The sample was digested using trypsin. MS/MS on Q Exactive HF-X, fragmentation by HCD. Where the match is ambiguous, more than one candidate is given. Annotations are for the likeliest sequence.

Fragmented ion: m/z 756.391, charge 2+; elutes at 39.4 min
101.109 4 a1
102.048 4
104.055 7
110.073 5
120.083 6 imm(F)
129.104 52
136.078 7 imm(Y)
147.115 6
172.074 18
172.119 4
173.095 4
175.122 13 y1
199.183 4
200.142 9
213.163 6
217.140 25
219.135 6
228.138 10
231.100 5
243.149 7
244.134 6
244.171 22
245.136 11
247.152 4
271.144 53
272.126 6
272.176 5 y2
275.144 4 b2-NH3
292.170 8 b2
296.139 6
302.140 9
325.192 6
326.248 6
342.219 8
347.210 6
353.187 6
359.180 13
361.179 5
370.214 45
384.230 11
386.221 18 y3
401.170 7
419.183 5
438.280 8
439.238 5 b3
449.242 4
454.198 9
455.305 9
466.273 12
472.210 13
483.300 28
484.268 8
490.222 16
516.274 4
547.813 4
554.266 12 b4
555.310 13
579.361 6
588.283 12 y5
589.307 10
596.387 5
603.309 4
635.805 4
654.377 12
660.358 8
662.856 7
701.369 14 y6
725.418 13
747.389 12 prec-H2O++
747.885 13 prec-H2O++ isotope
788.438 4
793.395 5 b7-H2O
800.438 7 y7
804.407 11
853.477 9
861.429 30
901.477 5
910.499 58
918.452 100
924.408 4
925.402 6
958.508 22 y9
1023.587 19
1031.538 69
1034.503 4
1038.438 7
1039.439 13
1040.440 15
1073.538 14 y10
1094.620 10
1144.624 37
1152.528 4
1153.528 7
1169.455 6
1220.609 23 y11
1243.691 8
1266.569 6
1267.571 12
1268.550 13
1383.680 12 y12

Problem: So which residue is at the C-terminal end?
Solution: R = arginine.

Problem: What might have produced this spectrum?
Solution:
#1 KYFDGTVISDNPR 99%

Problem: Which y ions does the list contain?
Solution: y1, y2, y3, y5, y6, y7, y9, y10, y11 and y12.

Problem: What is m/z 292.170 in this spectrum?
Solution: m/z 292.170 is labelled b2, which refers to the first 2 residues (KY), charge 1+.